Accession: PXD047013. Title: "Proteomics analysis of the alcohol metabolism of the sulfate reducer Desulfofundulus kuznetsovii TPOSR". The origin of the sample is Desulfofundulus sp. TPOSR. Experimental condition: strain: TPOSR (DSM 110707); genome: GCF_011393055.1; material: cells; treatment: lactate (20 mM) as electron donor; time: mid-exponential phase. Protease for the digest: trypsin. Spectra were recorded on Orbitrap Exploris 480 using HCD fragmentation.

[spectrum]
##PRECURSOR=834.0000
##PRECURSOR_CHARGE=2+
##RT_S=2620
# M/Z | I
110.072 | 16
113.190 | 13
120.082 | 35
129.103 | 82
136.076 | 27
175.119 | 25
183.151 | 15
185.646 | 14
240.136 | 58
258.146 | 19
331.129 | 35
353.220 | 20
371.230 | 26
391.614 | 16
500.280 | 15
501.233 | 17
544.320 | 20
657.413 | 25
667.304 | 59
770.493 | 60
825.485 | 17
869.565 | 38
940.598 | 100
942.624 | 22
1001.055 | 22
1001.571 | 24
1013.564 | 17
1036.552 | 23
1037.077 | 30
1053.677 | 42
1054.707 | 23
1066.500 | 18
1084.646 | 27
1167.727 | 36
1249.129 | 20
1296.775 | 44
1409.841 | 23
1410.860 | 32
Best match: EKLENLAVLLQGALR [99%]
Mods: none
Chemical formula: C74H131N21O22
Monoisotopic mass: 1665.9778 Da
Error: +4.6 ppm
Intensity explained: 49%
Bond coverage: 10 of 14
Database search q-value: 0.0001
Neutral mass: 1665.985 Da
Ions assigned: 175.12 -> y1, 544.32 -> y5, 657.41 -> y6, 770.49 -> y7, 869.57 -> y8, 940.60 -> y9, 1053.68 -> y10, 1167.73 -> y11, 1296.78 -> y12, 1409.84 -> y13, 258.15 -> b2, 371.23 -> b3, 500.28 -> b4, 240.14 -> b2-H2O, 353.22 -> b3-H2O, 825.49 -> prec-NH3(2+)